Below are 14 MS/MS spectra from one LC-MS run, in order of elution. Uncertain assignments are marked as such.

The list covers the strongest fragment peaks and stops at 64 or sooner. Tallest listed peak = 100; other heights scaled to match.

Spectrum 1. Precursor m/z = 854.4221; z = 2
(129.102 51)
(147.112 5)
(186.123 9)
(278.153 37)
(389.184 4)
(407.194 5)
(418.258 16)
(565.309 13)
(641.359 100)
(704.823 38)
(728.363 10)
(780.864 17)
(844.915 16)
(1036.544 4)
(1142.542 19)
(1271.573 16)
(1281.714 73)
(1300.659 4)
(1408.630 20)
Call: LGKHEYKESIDEMK selected as M+1
Conf.: very high
Chemical formula: C74H119N19O25S
Monoisotopic mass: 1705.8345 Da
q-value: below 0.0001
Identified fragments: y1 (147.112), y2 (278.153), y3 (407.194), y9 (1142.542), y10 (1271.573), y11 (1408.630), y11++ (704.823), b5 (565.309), b6 (728.363), b11 (1300.659), b13++ (780.864), y1-H2O (129.102), y3-H2O (389.184), b4-H2O (418.258), precursor-H2O++ (844.915), internal GK (186.123)

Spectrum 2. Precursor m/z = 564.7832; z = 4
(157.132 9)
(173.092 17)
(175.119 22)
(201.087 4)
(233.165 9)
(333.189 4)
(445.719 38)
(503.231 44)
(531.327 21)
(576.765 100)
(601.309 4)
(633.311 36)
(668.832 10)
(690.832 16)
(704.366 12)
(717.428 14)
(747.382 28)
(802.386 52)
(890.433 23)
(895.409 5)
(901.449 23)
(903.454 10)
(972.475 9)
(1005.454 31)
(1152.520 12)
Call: AVSIGDSHQWALATADQLESR selected as M+1
Conf.: low
Identified fragments: y1 (175.119), b9 (895.409), b11 (1152.520), b11++ (576.765), b12++ (633.311), b13++ (668.832), y8-H2O (901.449), y9-H2O (972.475)

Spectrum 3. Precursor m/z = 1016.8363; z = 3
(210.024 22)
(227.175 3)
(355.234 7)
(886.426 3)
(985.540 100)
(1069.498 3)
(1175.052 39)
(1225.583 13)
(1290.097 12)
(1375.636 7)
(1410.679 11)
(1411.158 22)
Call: IIAGLETPDQGNIVFHGEDVSGHDVRDR selected as M+2
Conf.: low
Identified fragments: y21++ (1175.052), y22++ (1225.583), y23++ (1290.097), y26++ (1410.679), b2 (227.175), b4 (355.234)

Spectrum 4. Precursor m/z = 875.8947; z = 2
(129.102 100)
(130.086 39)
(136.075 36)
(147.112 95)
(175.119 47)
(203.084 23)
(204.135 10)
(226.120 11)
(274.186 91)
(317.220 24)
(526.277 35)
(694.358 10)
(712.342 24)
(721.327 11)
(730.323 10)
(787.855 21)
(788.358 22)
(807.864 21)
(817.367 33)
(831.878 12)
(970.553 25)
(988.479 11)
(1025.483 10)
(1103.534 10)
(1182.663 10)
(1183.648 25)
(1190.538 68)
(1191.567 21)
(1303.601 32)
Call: MAEDLSDYLADHDVR selected as M+1
Conf.: very high
Chemical formula: C73H112N20O28S
Monoisotopic mass: 1748.7676 Da
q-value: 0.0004
Identified fragments: y1 (175.119), y2 (274.186), y4 (526.277), y6 (712.342), y8 (988.479), y10 (1190.538), b2 (203.084), imm. Y (136.075)

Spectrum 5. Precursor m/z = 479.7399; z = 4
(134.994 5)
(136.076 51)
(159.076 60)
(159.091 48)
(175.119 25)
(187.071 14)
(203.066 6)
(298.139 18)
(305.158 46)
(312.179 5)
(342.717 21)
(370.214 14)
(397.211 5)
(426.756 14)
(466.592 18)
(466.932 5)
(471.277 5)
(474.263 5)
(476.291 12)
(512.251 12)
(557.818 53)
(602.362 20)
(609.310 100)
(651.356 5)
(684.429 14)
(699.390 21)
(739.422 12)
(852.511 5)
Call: DASDEPWYVLHKDLAR selected as M+1
Conf.: very high
Chemical formula: C86H127N23O27
Monoisotopic mass: 1913.9272 Da
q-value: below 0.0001
Identified fragments: y1 (175.119), y4 (474.263), y5 (602.362), y6 (739.422), y6++ (370.214), y7 (852.511), y7++ (426.756), y8++ (476.291), y9++ (557.818), y11++ (699.390), y11+++ (466.592), b2 (187.071), a2 (159.076), internal SD (203.066), imm. Y (136.076), imm. W (159.091)

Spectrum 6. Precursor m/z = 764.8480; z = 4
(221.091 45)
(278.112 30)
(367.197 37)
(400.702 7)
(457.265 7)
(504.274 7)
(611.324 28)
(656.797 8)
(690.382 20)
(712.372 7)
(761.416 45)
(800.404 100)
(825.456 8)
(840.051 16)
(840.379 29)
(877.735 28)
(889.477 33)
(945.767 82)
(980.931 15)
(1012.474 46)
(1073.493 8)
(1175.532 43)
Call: GYGFINEEGKSDDLFAHYSAIQMDGYK selected as M+1
Conf.: moderate
Other candidates: GYGFIN[Deamidated]EEGKSDDLFAHYSAIQMDGYK [very low]; GYGFINEDGKTDDLFAHYSAIQMDGYK selected as M+1 [very low]
Identified fragments, taking the likeliest candidate: y3 (367.197), y9 (1012.474), y10 (1175.532), y11++ (656.797), y17++ (980.931), y19++ (1073.493), y22+++ (840.051), y23+++ (877.735), y25+++ (945.767), b2 (221.091), b3 (278.112), y22+++ iso1 (840.379)

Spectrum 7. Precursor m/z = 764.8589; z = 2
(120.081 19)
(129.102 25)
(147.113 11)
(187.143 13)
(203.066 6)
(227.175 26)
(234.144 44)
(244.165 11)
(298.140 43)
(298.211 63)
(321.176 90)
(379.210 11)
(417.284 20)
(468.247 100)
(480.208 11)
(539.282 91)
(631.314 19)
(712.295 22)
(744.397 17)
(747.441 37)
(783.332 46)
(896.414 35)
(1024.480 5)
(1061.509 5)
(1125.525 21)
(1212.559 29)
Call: DSLSTQLATMMDSK selected as M+1
Conf.: very high
Chemical formula: C61H106N16O25S2
Monoisotopic mass: 1526.6956 Da
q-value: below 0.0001
Identified fragments: y1 (147.113), y2 (234.144), y4 (480.208), y6 (712.295), y7 (783.332), y8 (896.414), y9 (1024.480), y10 (1125.525), y11 (1212.559), b2 (203.066), y1-H2O (129.102), b3-H2O (298.140)

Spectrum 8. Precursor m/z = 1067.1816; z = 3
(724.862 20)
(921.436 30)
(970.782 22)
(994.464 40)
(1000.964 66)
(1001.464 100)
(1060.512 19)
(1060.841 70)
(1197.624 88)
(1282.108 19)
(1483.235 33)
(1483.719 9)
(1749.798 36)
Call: SVEERDIQLFAAMSGDHNPVHLDAEFAAK selected as M+2
Conf.: low
Identified fragments: y11 (1197.624), y13++ (724.862), b16 (1749.798), b18++ (1000.964), precursor-H2O+++ (1060.512), precursor-NH3+++ (1060.841), b18++ iso1 (1001.464)

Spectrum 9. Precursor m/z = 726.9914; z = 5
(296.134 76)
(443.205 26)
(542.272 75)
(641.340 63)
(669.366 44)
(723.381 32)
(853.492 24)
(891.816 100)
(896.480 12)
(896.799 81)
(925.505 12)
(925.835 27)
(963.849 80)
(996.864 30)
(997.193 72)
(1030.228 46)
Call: SHAFVVVDTPEQAVDRLAALHEQATGALSQALKR selected as M+2
Conf.: low
Identified fragments: y25+++ (891.816), y26+++ (925.505), y27+++ (963.849), y28+++ (996.864), b3 (296.134), b4 (443.205), b5 (542.272), b6 (641.340), y26+++ iso1 (925.835), y28+++ iso1 (997.193)

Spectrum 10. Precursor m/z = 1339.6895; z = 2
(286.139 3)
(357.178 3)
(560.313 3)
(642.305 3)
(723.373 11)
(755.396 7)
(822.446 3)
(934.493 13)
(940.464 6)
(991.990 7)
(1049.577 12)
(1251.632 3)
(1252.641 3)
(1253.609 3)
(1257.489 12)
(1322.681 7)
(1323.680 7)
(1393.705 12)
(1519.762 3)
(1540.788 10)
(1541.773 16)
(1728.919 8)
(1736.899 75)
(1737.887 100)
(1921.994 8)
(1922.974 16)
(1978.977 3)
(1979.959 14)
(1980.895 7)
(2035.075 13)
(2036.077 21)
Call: GIDIAGDLGQPVFAASDGAVVYAGSGLR selected as M+2
Conf.: high
Chemical formula: C118H186N32O39
Monoisotopic mass: 2675.3555 Da
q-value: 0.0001
Identified fragments: y6 (560.313), y7 (723.373), y8 (822.446), y11 (1049.577), y13 (1251.632), y14 (1322.681), y15 (1393.705), y16 (1540.788), y18 (1736.899), y20 (1921.994), y21 (2035.075), y26++ (1253.609), b3 (286.139), b7 (642.305), b8 (755.396), b10 (940.464), internal DIAG (357.178), y13 iso1 (1252.641), y14 iso1 (1323.680), y21 iso1 (2036.077)

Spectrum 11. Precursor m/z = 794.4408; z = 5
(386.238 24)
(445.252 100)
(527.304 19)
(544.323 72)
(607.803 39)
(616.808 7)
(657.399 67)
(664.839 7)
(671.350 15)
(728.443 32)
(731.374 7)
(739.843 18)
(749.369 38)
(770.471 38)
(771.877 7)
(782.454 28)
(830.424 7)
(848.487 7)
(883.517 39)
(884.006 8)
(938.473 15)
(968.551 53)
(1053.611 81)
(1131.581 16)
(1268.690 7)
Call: ASREELSGSTITLTSLGALGGIVSTPVVNTPEVAIVGVNR selected as M+3
Conf.: low
Identified fragments: y4 (445.252), y5 (544.323), y6 (657.399), y7 (728.443), y10 (1053.611), y10++ (527.304), y12 (1268.690), y15++ (782.454), b11 (1131.581), b12++ (616.808), b12-H2O++ (607.803), b13-NH3++ (664.839)

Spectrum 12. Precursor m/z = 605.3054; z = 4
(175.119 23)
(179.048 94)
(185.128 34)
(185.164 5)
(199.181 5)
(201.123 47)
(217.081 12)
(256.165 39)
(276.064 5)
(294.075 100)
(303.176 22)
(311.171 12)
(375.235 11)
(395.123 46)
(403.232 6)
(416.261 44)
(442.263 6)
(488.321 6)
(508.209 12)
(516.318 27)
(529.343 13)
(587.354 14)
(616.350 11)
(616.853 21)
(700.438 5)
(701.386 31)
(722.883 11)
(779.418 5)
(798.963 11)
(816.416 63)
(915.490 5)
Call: LNTIVTEAC[Carbamidomethyl]EGLAEVDGDLIQR selected as M+2
Conf.: low
Other candidates: LNTIISEAC[Carbamidomethyl]EGLAEVDGDLIQR selected as M+2 [low]
Another sequence also explains some of the peaks.
Identified fragments, taking the likeliest candidate: y1 (175.119), y2 (303.176), y3 (416.261), y4 (529.343), y6 (701.386), y7 (816.416), y8 (915.490), b4 (442.263), b3-H2O (311.171)

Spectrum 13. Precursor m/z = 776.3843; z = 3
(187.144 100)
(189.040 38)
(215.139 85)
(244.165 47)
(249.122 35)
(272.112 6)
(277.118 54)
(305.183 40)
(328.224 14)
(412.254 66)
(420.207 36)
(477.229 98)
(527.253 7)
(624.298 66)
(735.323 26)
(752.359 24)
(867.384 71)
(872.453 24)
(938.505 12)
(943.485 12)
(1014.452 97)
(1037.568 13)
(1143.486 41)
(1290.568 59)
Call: TILWNGPVGVFEFDQFGN[Deamidated]GTK
Conf.: very high
Chemical formula: C109H155N25O32
Monoisotopic mass: 2326.1270 Da
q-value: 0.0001
Identified fragments: y3 (305.183), y4 (420.207), y5 (477.229), y6 (624.298), y7 (752.359), y8 (867.384), y9 (1014.452), y10 (1143.486), y11 (1290.568), b2 (215.139), b3 (328.224), b9 (938.505), b10 (1037.568), y7-NH3 (735.323), a2 (187.144), internal FE-CO (249.122), internal FE (277.118)

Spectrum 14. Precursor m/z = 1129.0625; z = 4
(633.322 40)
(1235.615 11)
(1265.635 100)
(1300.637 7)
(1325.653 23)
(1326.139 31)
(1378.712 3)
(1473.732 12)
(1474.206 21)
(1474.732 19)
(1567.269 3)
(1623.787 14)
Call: SLGELLFC[Carbamidomethyl]DQAFIRHPLEVC[Carbamidomethyl]TYPQAWLPSEAAHAALWGR selected as M+3
Conf.: low
Other candidates: SLGELLFC[Carbamidomethyl]DQ[Deamidated]AFIRHPLEVC[Carbamidomethyl]TYPQAWLPSEAAHAALWGR selected as M+2 [very low]; SLGELLFC[Carbamidomethyl]DQAFIRHPLEVC[Carbamidomethyl]TYPQ[Deamidated]AWLPSEAAHAALWGR selected as M+2 [very low]
A deamidated peptide is hard to tell from a heavier isotope of the unmodified one.
Identified fragments, taking the likeliest candidate: y12 (1265.635), y12++ (633.322), y13 (1378.712), b22++ (1325.653), b25++ (1473.732), b21-NH3++ (1235.615)

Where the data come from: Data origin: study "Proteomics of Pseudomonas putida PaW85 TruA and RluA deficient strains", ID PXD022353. This sample is of Pseudomonas putida KT2440 origin. The sample: strain: PaW85 (KT2440 isogenic); material: whole cells; genotype: wild type; medium: M9 glucose + casamino acids; time: mid-log phase. enzyme=trypsin. Which instrument? LTQ Orbitrap XL.